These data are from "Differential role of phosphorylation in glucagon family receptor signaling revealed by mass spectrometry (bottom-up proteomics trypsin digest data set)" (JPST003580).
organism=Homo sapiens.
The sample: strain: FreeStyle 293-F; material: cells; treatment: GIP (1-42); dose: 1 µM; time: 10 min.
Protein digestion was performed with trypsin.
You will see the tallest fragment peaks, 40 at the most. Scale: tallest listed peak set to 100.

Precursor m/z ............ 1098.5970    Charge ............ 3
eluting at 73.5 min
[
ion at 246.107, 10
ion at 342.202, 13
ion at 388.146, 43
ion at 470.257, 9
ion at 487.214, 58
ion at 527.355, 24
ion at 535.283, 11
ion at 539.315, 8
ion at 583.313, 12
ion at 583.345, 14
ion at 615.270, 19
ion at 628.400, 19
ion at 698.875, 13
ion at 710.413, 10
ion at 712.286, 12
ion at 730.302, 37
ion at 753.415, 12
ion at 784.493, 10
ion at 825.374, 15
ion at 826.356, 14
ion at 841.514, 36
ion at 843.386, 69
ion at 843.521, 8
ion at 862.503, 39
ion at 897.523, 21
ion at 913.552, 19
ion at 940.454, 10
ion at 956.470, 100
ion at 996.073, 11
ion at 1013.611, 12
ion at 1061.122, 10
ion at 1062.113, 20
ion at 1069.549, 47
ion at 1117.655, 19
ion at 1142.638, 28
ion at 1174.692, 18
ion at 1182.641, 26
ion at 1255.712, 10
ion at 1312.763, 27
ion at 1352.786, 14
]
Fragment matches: 388.146 (b3+ +(+57.02)-SEN) | 487.214 (b4+ +V) | 615.270 (b5+ +Q) | 730.302 (b6+ +D) | 843.386 (b7+ +L) | 956.470 (b8+ +L) | 1069.549 (b9+ +L) | 1182.641 (b10+ +L) | 897.523 (y9-H2O+) | 712.286 (b6-H2O+) | 825.374 (b7-H2O+) | 826.356 (b7-NH3+) | 246.107 (a2+) | 342.202 (int(DLL))
Putative peptide: (+57.02)-SENVQDLLLLDVTPLSLGIETAGGVMTPLIK (about even, 40%)